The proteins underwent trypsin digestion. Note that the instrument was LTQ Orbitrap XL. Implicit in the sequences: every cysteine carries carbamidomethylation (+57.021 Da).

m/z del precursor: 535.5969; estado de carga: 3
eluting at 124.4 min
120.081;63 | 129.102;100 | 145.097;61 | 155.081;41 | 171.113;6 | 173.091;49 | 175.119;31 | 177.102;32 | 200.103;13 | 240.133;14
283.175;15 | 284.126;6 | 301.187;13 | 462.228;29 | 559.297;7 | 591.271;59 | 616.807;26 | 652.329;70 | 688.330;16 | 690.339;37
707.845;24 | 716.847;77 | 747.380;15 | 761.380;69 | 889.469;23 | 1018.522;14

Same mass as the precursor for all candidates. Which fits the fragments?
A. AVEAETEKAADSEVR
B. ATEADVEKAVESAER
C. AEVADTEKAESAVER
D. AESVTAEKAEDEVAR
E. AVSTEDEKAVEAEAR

(B)
How many b and y ions match? 2 for A, 12 for B, 5 for C, 1 for D and 2 for E.

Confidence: high
Annotated peaks: y13 2+ (716.847) | y12 2+ (652.329) | y7 (761.380) | a2 (145.097) | y5 (591.271) | b2 (173.091) | b2-H2O (155.081) | y6 (690.339) | y1 (175.119) | y4 (462.228) | y11 2+ (616.807) | y13-H2O 2+ (707.845) | y8 (889.469) | y9 (1018.522) | y10 2+ (559.297) | b3-H2O (284.126) | int AV (171.113)